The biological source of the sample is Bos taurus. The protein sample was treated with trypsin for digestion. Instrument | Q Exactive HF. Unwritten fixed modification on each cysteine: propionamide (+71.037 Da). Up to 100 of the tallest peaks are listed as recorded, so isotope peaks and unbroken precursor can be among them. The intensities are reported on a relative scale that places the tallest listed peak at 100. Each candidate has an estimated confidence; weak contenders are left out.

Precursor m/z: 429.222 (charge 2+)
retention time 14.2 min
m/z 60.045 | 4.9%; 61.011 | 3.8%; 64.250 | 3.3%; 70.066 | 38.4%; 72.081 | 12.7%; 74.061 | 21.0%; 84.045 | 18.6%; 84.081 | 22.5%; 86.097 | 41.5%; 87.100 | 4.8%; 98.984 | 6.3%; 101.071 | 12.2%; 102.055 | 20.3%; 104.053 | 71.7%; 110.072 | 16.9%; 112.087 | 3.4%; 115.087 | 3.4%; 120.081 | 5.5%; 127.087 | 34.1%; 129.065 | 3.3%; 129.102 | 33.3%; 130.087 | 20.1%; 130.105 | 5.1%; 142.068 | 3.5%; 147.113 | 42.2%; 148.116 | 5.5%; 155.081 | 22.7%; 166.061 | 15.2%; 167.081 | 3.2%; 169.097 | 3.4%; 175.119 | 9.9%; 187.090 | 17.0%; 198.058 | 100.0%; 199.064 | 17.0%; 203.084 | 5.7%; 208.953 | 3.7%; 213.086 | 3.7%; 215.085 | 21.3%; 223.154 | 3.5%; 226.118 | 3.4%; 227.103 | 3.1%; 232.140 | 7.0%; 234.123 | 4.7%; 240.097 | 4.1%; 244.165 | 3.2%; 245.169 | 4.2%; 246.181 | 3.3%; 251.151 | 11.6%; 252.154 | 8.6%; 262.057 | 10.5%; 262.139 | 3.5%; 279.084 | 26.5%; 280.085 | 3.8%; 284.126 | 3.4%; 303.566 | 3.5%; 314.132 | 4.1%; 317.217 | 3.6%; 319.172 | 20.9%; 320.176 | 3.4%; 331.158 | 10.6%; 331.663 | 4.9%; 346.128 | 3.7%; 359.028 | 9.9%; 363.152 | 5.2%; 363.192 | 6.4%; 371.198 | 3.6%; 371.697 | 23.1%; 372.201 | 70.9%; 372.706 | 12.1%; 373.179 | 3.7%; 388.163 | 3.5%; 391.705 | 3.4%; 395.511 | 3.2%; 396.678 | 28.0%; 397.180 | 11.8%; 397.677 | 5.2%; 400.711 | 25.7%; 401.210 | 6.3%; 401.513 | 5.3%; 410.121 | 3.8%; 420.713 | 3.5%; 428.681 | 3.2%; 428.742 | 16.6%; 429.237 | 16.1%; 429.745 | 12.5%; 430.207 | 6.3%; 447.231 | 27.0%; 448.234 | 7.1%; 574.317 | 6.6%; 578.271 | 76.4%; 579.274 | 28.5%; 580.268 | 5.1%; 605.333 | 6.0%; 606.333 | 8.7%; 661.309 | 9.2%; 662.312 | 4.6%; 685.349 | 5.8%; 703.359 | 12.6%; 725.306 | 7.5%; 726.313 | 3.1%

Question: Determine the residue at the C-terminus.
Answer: Lysine (K).

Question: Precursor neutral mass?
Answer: From (m/z − 1.00728) × 2 we get 856.429 Da.

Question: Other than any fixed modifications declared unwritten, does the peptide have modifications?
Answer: None.

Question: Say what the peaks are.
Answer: P immonium = 70.066 | V immonium = 72.081 | E-H2O immonium = 84.045 | K-NH3 immonium = 84.081 | Q immonium = 101.071 | E immonium = 102.055 | a2 = 127.087 | y1-H2O = 129.102 | y1-NH3 = 130.087 | y1-H2O isotope = 130.105 | y1 = 147.113 | y1 isotope = 148.116 | b2 = 155.081 | y2 = 246.181 | b3 = 284.126 | y3 = 317.217 | y7-H2O++ = 391.705 | y7++ = 400.711 | y7++ isotope = 401.210 | prec-NH3++ = 420.713 | y5 = 574.317 | y6-H2O = 685.349 | y6 = 703.359

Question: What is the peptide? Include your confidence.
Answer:
#1 GPEQEAVK | 0.99
Likely interfering peptide: MM(+15.99)MQSGR [z=2] - y1 = 175.119 | y2 = 232.140 | b2 = 279.084 | y3 = 319.172 | b3 = 410.121 | y4 = 447.231 | y5 = 578.271 | y6 = 725.306